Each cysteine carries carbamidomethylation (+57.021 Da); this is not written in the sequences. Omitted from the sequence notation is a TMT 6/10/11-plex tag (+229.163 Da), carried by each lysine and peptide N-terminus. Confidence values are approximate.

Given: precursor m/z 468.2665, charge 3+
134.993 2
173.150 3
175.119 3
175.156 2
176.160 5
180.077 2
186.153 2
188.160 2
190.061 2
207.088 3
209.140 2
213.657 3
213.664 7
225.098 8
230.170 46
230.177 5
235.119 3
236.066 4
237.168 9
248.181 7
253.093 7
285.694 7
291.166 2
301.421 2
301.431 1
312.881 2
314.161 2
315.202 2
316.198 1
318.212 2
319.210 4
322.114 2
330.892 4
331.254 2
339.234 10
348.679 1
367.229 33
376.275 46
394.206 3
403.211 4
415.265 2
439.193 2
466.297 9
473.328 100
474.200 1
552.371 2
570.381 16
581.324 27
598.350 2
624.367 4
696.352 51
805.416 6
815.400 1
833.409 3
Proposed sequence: HVDDHPPK [secure]
Mods: only the fixed ones
Precursor error: +0.4 ppm
Intensity explained: 81%
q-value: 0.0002
Protein match: Tight junction protein 1 (Tjp1, P39447)
Protein positions: 358-365
Species: Mus musculus
Neutral mass: 1401.778 Da
Peak assignments: y1 (376.275) | y2 (473.328) | y2(2+) (237.168) | y3 (570.381) | y3(2+) (285.694) | b1 (367.229) | b2 (466.297) | b3 (581.324) | b3(2+) (291.166) | b4 (696.352) | b4(2+) (348.679) | b5 (833.409) | y3-H2O (552.371) | b5-H2O (815.400) | a1 (339.234) | a5 (805.416) | internal DH-CO (225.098) | internal HP (235.119) | internal DH (253.093) | intact tag (230.170)

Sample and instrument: Species of origin: Mus musculus. Hippocampus extracted with RIPA; insoluble pellet in 8 M urea/2% SDS, in-gel digestion, TMT labeling, basic pH RP-HPLC into 80 fractions, 2.5 h C18 nanoLC gradient, Q Exactive HF data-dependent MS/MS. Recorded for this sample: run type: fraction series; material: hippocampus; time: 12 months of age; extract: RIPA-insoluble fraction (8 M urea, 2% SDS); tmt mix: wild type and N40K transgenic; fraction: 28. Enzymatic digestion was performed using trypsin. Recorded with HCD fragmentation (instrument: Q Exactive HF).